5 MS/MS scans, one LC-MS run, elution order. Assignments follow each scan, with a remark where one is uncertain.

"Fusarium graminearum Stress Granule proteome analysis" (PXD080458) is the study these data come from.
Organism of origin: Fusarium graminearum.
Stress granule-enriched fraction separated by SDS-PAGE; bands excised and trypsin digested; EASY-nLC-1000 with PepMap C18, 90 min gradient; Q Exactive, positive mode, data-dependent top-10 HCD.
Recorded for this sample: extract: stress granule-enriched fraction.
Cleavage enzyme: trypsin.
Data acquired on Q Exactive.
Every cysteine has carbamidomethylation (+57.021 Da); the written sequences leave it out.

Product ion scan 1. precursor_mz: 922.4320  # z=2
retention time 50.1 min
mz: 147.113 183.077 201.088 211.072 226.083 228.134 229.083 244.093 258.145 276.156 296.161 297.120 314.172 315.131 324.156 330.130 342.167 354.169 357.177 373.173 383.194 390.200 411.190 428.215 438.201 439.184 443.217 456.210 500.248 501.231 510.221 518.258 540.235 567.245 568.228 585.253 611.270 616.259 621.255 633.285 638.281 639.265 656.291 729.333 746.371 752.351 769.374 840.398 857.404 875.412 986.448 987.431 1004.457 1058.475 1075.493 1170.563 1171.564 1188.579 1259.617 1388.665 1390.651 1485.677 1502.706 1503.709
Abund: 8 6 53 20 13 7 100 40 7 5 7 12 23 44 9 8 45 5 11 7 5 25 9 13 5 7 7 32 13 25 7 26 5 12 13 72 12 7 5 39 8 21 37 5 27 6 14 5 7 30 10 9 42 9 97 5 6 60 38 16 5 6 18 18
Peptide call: none found

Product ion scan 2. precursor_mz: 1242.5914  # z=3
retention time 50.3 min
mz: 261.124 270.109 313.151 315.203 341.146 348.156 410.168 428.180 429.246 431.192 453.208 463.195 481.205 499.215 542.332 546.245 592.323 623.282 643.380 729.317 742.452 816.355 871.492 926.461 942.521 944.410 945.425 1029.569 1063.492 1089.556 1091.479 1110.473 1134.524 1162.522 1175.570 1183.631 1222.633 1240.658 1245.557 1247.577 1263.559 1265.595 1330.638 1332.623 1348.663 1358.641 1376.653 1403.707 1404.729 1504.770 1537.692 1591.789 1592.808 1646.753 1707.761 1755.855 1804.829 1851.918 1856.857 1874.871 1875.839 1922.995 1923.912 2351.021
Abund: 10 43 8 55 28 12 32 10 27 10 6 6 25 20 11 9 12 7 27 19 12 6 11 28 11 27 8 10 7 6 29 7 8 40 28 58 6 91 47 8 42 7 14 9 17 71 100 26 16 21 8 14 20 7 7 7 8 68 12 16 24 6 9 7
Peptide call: HIAS[Formyl]YESQFATLPGDASAPYSTYGPGSAEVTLNPAK (fair)
Peak identities: 315.203 y3 | 429.246 y4 | 542.332 y5 | 643.380 y6 | 742.452 y7 | 871.492 y8 | 942.521 y9 | 1029.569 y10 | 1183.631 y12 | 592.323 y12²⁺ | 1240.658 y13 | 1403.707 y14 | 1504.770 y15 | 1591.789 y16 | 1851.918 y18 | 926.461 y18²⁺ | 1175.570 y24²⁺ | 729.317 b6 | 816.355 b7 | 944.410 b8 | 1091.479 b9 | 546.245 b9²⁺ | 1162.522 b10 | 1263.559 b11 | 1376.653 b12 | 1874.871 b18 | 1222.633 y13-H2O | 1245.557 b11-H2O | 623.282 b11-H2O²⁺ | 1358.641 b12-H2O | 1856.857 b18-H2O | 1063.492 a9 | 1134.524 a10 | 1348.663 a12 | 261.124 PY internal | 270.109 PGD internal | 313.151 PGSA internal | 341.146 PGDA internal | 348.156 PYS internal | 428.180 PGDAS internal | 499.215 PGDASA internal

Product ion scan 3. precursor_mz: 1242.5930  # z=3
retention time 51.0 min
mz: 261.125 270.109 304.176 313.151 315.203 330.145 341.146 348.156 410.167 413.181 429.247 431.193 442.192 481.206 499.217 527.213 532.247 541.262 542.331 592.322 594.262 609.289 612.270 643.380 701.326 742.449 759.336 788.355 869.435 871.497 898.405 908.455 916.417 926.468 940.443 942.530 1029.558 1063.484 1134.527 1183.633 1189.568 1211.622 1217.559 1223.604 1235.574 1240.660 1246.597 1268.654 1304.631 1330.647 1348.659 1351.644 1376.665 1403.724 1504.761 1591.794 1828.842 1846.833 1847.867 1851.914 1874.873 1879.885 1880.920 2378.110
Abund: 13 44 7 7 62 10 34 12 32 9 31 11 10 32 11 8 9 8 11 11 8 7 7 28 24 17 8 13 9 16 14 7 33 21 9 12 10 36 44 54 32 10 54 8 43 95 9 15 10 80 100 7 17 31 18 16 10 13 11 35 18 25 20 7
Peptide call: none found

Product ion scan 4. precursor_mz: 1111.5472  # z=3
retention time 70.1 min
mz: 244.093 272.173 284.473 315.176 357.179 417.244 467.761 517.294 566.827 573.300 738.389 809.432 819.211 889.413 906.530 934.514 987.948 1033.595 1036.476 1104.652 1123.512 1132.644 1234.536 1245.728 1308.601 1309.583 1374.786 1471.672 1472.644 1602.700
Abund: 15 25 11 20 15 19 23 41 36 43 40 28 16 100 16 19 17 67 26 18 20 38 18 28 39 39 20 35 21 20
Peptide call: AAIRDPNPVVVLENELMYGQSFPMS[Formyl]EAAQK (speculative)
Peak identities: 417.244 y4 | 889.413 y8 | 1036.476 y9 | 1123.512 y10 | 1308.601 y12 | 1471.672 y13 | 1602.700 y14 | 738.389 b7 | 934.514 b9 | 467.761 b9²⁺ | 1033.595 b10 | 517.294 b10²⁺ | 1132.644 b11 | 566.827 b11²⁺ | 1245.728 b12 | 1374.786 b13 | 809.432 b15²⁺ | 1234.536 y11-NH3 | 1104.652 a11 | 244.093 EN internal | 357.179 LEN internal

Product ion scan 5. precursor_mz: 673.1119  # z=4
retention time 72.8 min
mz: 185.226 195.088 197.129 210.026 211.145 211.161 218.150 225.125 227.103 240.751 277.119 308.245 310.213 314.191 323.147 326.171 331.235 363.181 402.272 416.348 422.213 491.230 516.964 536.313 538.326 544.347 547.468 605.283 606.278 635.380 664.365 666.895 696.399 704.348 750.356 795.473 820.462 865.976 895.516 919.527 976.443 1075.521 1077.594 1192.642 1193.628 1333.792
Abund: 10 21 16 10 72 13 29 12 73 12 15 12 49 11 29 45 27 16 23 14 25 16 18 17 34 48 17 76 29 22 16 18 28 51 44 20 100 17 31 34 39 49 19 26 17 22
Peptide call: GHQVNS[Formyl]VPEVPLVIDSAVFEAAAIAK (fair)
Peak identities: 218.150 y2 | 331.235 y3 | 402.272 y4 | 544.347 y6 | 820.462 y8 | 919.527 y9 | 1077.594 y11 | 195.088 b2 | 323.147 b3 | 422.213 b4 | 750.356 b7 | 976.443 b9 | 1075.521 b10 | 310.213 VPL internal | 326.171 VPE internal | 536.313 PEVPL internal | 538.326 PLVID internal | 635.380 PEVPLV internal